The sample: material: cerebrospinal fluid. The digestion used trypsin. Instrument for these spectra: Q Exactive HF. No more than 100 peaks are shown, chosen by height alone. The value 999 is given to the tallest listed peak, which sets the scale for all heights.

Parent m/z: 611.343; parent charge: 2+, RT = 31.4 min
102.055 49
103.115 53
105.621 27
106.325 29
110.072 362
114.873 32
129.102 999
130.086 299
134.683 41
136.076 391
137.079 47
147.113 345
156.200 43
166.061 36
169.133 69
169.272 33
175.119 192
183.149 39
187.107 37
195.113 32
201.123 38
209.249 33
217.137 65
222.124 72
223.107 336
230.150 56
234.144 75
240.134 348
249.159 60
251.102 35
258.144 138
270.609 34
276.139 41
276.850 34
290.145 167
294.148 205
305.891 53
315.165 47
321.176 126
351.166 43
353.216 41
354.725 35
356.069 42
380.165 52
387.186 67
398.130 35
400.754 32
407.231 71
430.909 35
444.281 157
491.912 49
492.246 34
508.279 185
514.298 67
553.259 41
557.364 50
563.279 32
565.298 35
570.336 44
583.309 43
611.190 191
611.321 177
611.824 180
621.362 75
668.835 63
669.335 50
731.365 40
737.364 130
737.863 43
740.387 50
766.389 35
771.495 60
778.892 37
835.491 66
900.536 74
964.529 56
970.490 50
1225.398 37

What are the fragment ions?
y1	147.113
y2	294.148
y3	407.231
y4	508.279
y5	621.362
y7	835.491
y8	964.529
b2	258.144
b3	387.186
y1-H2O	129.102
y1-NH3	130.086
y2-H2O	276.139
y4-CH4SO	444.281
y5-CH4SO	557.364
y7-CH4SO	771.495
y8-CH4SO	900.536
b2-H2O	240.134
b5-H2O	583.309
a1	102.055
a2	230.150

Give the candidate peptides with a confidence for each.
EKETLITIM(+15.99)K
Chance of being right: 99%
Other contenders: none found

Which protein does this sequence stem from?
Secretogranin-3 (SCG3, Q8WXD2), residues 295 to 304.

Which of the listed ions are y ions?
y1, y2, y3, y4, y5, y7 and y8.

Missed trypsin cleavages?
Total missed: 1 (after K2).

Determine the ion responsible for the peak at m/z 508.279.
The ion observed at m/z 508.279 is y4. It represents the last 4 residues (TIMK), charge 1+.